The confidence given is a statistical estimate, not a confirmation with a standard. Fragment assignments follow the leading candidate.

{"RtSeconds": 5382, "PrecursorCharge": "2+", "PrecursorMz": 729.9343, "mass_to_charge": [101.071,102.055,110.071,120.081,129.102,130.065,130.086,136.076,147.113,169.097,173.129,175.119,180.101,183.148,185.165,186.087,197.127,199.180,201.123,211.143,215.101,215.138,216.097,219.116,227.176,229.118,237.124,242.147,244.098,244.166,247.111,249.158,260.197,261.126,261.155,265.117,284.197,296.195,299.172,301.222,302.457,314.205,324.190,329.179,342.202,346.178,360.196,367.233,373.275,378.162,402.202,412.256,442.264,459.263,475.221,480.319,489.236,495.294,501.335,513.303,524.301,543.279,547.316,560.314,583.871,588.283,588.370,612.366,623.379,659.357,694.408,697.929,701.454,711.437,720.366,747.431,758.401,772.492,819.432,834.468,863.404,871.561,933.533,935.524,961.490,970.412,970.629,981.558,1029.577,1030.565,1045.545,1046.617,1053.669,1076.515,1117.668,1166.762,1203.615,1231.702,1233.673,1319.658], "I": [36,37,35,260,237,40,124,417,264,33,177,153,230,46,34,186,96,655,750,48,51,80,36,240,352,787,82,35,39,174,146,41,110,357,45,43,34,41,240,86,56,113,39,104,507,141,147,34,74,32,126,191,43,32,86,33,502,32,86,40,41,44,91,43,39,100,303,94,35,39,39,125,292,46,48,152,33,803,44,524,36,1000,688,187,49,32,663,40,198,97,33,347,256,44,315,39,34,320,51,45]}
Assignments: 101.071 (imm. Q), 129.102 (y1-H2O), 130.086 (y1-NH3), 147.113 (y1), 201.123 (a2), 216.097 (SQ internal), 219.116 (M(+15.99)V-CO internal), 229.118 (b2), 242.147 (QL internal), 247.111 (M(+15.99)V internal), 260.197 (y2), 261.126 (LM(+15.99) internal), 314.205 (a3), 324.190 (b3-H2O), 329.179 (LSQ internal), 342.202 (b3), 346.178 (M(+15.99)VV internal), 360.196 (LM(+15.99)V internal), 442.264 (LSQL internal), 459.263 (LM(+15.99)VV internal), 489.236 (b4), 501.335 (y4), 588.370 (y5), 623.379 (b6-CH4SO), 694.408 (b7-CH4SO), 697.929 (precursor-CH4SO^2+), 701.454 (y6), 772.492 (y7), 871.561 (y8), 970.629 (y9), 1053.669 (y10-CH4SO), 1117.668 (y10)
Shortlist:
#1 DLLM(+15.99)VVALSQLIK, 0.99
PTMs: oxidation on M4; Chemical formula: C66H119N15O19S; Precursor mass error: +0.9 ppm; Explained intensity: 52%; Backbone bonds with an ion: 10 of 12; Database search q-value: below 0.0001; Precursor neutral mass: 1457.854 Da
Probably mixed in: LIGQIVSSITASLR, charge 2, m/z 729.44; its peaks: 175.119 (y1), 227.176 (b2), 284.197 (b3), 412.256 (b4), 547.316 (y5), 711.437 (b7), 747.431 (y7), 834.468 (y8), 933.533 (y9), 1046.617 (y10), 1231.702 (y12)

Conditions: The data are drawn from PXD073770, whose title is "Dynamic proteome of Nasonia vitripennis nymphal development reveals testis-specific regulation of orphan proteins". The analysed material came from Nasonia vitripennis. Digestion: trypsin. Mass spectrometer: Q Exactive HF.